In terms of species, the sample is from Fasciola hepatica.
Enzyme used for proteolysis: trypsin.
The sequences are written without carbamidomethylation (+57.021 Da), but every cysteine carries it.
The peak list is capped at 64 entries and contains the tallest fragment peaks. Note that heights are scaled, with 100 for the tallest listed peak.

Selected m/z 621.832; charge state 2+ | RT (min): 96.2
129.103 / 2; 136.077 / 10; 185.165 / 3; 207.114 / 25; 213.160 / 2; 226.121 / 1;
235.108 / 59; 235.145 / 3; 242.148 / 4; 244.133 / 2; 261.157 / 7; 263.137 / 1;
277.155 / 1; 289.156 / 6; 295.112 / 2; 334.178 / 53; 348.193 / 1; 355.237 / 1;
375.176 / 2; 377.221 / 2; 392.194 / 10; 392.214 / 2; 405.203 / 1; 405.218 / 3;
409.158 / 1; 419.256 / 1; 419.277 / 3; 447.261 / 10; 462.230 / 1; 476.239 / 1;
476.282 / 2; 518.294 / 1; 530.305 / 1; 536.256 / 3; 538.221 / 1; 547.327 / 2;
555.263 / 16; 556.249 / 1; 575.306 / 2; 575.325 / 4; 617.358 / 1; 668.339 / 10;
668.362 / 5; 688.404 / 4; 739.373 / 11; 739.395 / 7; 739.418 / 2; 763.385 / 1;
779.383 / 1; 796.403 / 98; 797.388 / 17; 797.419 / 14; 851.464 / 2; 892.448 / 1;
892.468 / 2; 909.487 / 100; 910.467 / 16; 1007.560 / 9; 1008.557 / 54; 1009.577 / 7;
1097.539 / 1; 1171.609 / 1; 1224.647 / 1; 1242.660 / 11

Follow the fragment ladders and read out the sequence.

For precursor m/z 621.832 and charge 2+: neutral mass 1241.649 Da.

y ladder, read from the C-terminal end, beginning with water plus a proton (19.018):
y2 261.157: +242.139 = tentatively E + L/I, or K + N, order unknown
y3 392.194: +131.037 = M
y4 555.263: +163.069 = Y
y5 668.339: +113.076 = L/I
y6 739.373: +71.034 = A
y7 796.403: +57.030 = G
y8 909.487: +113.084 = L/I
y9 1008.557: +99.070 = V
y10 1171.609: +163.052 = Y
From: last y ion; to: whole peptide (MH+); difference: 71.05 = A

Here is the b series, read from the N-terminus and starting from a proton (1.007):
b2 235.108: +234.101 = tentatively A + Y, or F + S, or H + P, order unknown
b3 334.178: +99.070 = V
b4 447.261: +113.083 = L/I
b 575.325: +128.064 = tentatively Q, or A + G, order unknown
b 688.404: +113.079 = L/I
b 851.464: +163.060 = Y
Taking water and the last b ion from MH+ leaves 373.18 = a stretch of undetermined residues

Partial sequence: AYVLGALYM<gap 242.139>. I and L are not distinguished.

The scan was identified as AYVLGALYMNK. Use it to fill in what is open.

NK accounts for the 242.139 gap (calc. 242.138).
Calculated mass 1241.648 Da; observed 1241.649 Da.

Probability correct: 99%
Peak labels:
129.103: y1-H2O+
136.077: Imm-Y
185.165: int(VL-CO)
207.114: a2+
213.160: int(VL)
235.108: b2+
235.145: int(YV-CO)
242.148: int(LGA)
244.133: y2-NH3+
261.157: y2+
263.137: int(YV)
277.155: int(LY)
295.112: int(YM)
334.178: b3+
348.193: int(ALY)
355.237: int(LGAL)
375.176: y3-NH3+
392.194: y3+
409.158: int(YMN)
447.261: b4+
547.327: a6+
555.263: y4+
575.325: b6+
668.339: y5+
688.404: b7+
739.373: y6+
779.383: y7-NH3+
796.403: y7+
851.464: b8+
892.468: y8-NH3+
909.487: y8+
1008.557: y9+
1171.609: y10+
1242.660: parent+